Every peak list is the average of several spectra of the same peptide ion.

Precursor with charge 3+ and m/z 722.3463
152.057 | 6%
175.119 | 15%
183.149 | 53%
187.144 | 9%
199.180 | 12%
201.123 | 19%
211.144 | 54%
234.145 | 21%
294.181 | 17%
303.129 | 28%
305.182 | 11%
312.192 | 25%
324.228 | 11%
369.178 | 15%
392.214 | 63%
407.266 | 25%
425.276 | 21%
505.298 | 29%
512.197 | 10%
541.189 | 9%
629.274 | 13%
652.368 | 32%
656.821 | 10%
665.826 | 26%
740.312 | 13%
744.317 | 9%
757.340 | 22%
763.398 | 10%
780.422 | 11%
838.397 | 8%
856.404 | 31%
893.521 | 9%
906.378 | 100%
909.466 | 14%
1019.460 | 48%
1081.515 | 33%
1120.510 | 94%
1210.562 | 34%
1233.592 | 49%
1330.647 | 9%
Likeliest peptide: LGEDNIN[+0.9840]VVEGN[+0.9840]EQFISASK
Assignment confidence: 50%
Could also be: LGEDN[+0.9840]INVVEGN[+0.9840]EQFISASK (45%)
The peaks do not settle the modification site.
Peak assignments for the first candidate: y2 (234.145), y3 (305.182), y4 (392.214), y5 (505.298), y6 (652.368), y7 (780.422), y8 (909.466), y10 (1081.515), y11 (1210.562), b7 (757.340), b8 (856.404), y7-17 (763.398), b5-17 (512.197), b7-17 (740.312), b8-18 (838.397)

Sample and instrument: Sample from Escherichia coli. Acquired with HCD fragmentation.